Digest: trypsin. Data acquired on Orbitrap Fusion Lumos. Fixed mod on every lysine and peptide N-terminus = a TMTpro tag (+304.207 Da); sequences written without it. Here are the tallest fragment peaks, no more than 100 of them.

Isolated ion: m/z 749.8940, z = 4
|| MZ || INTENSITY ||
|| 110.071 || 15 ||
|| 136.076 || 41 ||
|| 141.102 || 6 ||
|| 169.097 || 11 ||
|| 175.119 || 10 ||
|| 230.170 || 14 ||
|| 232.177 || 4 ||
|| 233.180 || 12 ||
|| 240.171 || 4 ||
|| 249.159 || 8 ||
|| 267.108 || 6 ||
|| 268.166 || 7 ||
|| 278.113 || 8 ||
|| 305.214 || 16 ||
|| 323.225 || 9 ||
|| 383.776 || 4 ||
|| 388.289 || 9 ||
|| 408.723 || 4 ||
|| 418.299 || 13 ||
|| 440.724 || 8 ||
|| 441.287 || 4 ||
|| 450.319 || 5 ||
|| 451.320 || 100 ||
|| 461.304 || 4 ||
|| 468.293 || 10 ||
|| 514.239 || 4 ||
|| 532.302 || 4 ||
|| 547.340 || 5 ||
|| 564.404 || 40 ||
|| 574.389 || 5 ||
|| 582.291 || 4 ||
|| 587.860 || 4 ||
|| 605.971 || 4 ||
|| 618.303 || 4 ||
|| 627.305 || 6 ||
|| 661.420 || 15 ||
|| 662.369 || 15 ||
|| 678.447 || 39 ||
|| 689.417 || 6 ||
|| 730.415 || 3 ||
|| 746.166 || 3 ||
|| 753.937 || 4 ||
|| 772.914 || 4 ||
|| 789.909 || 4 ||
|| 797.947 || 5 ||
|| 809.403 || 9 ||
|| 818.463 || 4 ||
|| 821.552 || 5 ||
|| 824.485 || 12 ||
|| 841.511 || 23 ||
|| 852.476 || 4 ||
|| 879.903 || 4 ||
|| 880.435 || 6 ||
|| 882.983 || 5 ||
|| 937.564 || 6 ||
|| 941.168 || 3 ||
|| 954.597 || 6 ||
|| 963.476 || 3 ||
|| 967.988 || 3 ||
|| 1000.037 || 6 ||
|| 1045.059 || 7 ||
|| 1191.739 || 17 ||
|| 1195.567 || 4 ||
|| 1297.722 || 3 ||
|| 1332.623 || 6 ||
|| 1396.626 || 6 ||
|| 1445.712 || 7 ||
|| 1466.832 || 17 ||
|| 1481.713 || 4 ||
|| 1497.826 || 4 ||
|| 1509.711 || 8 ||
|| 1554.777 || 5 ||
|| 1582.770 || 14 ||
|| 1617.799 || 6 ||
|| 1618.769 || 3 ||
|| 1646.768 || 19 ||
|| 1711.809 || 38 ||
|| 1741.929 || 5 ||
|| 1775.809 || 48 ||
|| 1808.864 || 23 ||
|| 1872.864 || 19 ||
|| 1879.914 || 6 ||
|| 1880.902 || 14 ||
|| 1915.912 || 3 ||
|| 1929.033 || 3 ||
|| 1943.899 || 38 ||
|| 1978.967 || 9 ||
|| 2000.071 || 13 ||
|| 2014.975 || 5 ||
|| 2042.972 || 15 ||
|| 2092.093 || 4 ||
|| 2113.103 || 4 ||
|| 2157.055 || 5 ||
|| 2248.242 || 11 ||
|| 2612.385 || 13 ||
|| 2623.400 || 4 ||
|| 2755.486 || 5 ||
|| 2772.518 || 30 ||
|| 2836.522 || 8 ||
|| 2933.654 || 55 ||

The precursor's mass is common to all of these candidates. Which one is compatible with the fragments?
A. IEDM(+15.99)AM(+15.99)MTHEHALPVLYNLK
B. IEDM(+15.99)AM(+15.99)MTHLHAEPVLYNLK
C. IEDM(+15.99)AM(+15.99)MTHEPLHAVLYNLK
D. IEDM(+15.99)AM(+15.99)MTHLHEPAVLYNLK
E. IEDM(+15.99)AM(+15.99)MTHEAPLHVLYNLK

The answer is IEDM(+15.99)AM(+15.99)MTHLHEPAVLYNLK, option D. The b and y ion matches total 13 for A, 15 for B, 14 for C, 17 for D and 13 for E.

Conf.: high, 90%
Other possibilities: IEDM(+15.99)AMM(+15.99)THLHEPAVLYNLK, very low, 10%
Interpreted peaks (best match):
  451.320 y1
  1775.809 b12
  136.076 imm Y
  564.404 y2
  678.447 y3
  1711.809 b12-CH4SO
  1943.899 b14
  1808.864 b13-CH4SO
  841.511 y4
  1872.864 b13
  1646.768 b11
  305.214 whole tag
  662.369 b3
  661.420 y3-NH3
  2042.972 b15
  110.071 imm H
  1582.770 b11-CH4SO
  418.299 b1
  824.485 y4-NH3
  169.097 int(PA)
  1978.967 b15-CH4SO
  809.403 b4
  278.113 int(YN)
  1509.711 b10
  268.166 int(PAV)
  1445.712 b10-CH4SO
  954.597 y5
  1396.626 b9
  1332.623 b9-CH4SO
  937.564 y5-NH3
  267.108 int(HE)
  880.435 b5
  141.102 int(PA-CO)
  547.340 b2
  2014.975 a15
  1195.567 b8-CH4SO
  1481.713 a10
  963.476 b6-CH4SO
  1915.912 a14
  1618.769 a11